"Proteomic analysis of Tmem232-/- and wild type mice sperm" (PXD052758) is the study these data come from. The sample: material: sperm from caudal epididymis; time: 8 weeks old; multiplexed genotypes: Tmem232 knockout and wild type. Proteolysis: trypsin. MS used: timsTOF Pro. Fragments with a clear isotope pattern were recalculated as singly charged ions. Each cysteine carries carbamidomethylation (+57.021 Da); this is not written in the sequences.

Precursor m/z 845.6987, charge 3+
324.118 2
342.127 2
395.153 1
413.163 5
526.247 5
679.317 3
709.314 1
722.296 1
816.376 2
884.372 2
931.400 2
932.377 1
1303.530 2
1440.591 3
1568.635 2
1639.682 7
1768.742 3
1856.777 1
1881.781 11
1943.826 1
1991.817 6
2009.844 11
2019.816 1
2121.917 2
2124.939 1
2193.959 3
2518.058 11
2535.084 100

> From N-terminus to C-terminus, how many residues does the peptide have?
22 residues.

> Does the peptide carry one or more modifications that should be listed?
Yes, it carries cyclisation to pyroglutamate on the N-terminus.

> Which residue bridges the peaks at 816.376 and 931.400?
Delta = 115.024; match: aspartate (D) (residue mass 115.027).

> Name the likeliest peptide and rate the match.
(-17.03)-QTEALQNQAQHQEDDHSQMGTR, 0.99

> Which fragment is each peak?
mz,ion
679.32,y6
816.38,y7
931.40,y8
1303.53,y11
1440.59,y12
1568.64,y13
1639.68,y14
884.37,y15 2+
1881.78,y16
2009.84,y17
2193.96,y19
342.13,b3
413.16,b4
526.25,b5
1856.78,b16
1943.83,b17
932.38,y16-H2O 2+
1991.82,y17-H2O
324.12,b3-H2O
395.15,b4-H2O
2535.08,precursor

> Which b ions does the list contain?
b3, b4, b5, b16 and b17.